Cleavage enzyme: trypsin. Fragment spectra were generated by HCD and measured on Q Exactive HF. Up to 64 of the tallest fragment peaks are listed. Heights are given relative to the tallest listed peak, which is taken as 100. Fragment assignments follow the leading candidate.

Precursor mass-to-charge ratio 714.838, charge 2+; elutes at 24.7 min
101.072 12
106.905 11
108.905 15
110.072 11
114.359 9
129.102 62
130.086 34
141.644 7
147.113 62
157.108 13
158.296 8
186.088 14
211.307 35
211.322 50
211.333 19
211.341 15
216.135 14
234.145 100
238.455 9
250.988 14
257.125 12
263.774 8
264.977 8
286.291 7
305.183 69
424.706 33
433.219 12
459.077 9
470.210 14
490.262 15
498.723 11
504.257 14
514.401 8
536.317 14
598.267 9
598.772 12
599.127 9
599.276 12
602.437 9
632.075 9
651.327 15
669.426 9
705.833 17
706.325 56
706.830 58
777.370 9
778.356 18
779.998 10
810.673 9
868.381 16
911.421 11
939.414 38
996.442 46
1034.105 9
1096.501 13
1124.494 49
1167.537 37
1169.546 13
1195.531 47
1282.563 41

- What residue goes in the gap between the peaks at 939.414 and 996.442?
  Subtraction gives 57.028, which matches the residue mass of glycine (G) (57.021).

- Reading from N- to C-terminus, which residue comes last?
  K (lysine).

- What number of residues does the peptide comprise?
  Residue count: 13.

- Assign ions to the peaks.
  y(1) at 147.11, y(2) at 234.15, y(3) at 305.18, y(5) at 490.26, y(8) at 778.36, b(3) at 433.22, b(4) at 504.26, b(5) at 651.33, b(7) at 868.38, b(8) at 939.41, b(8) 2+ at 470.21, b(9) at 996.44, b(9) 2+ at 498.72, b(10) at 1124.49, b(11) at 1195.53, b(11) 2+ at 598.27, b(12) at 1282.56, y(1)-H2O at 129.10, y(1)-NH3 at 130.09, y(2)-H2O at 216.14, a(8) at 911.42, a(10) at 1096.50, a(11) at 1167.54, parent-H2O 2+ at 705.83, parent-NH3 2+ at 706.33, GQ internal at 186.09, AGQ internal at 257.13, imm. Q at 101.07, b(11) 2+ iso1 at 598.77, b(11) 2+ iso2 at 599.28, parent-NH3 2+ iso1 at 706.83

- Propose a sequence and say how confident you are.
  1. RFEAFGC(cam)AGQASK: 99%